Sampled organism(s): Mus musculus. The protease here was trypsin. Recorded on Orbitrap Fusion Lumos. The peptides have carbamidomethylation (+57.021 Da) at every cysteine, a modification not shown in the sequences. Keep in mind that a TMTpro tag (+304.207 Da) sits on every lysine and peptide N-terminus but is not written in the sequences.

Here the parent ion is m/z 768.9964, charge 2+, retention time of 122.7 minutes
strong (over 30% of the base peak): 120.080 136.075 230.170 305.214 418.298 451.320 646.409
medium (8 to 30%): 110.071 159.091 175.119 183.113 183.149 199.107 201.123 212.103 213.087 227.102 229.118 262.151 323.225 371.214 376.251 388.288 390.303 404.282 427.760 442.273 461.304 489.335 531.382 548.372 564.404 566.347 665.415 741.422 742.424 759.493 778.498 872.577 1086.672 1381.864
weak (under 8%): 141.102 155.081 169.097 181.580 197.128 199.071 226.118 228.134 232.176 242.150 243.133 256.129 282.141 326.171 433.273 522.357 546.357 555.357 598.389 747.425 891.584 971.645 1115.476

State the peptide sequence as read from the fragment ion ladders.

Given a precursor m/z of 768.9964 and a charge of 2+, the neutral mass equals 1535.978 Da.

y series from the C-terminal end, starting value H2O + H+ (19.018):
y1 451.320: +432.302 = K(+304.21)
y2 566.347: +115.027 = D
y3 665.415: +99.068 = V
y4 778.498: +113.083 = L/I
y5 891.584: +113.086 = L/I
From: last y ion; to: whole peptide (MH+); difference: 645.40 = an open gap

Beginning at a proton (1.007), read the b ions from the N-terminus:
b1 418.298: +417.291 = L/I with the terminal +304.21
b2 531.382: +113.084 = L/I
b3 646.409: +115.027 = D
b4 759.493: +113.084 = L/I
b5 872.577: +113.084 = L/I
b6 971.645: +99.068 = V
b7 1086.672: +115.027 = D
Final b -> MH+ less water: 432.30 = K(+304.21)

Calculated mass 1535.978 Da; matched peptide LLDLLVDK. The mass differences alone cannot distinguish L from I.

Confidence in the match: very high
Identified fragments: cleaved tag = 305.21; a1 = 390.30; b1 = 418.30; y1 = 451.32; b2 = 531.38; y2 = 566.35; b3 = 646.41; y3 = 665.42; b4 = 759.49; y4 = 778.50; b5 = 872.58; y5 = 891.58; b6 = 971.65; b7 = 1086.67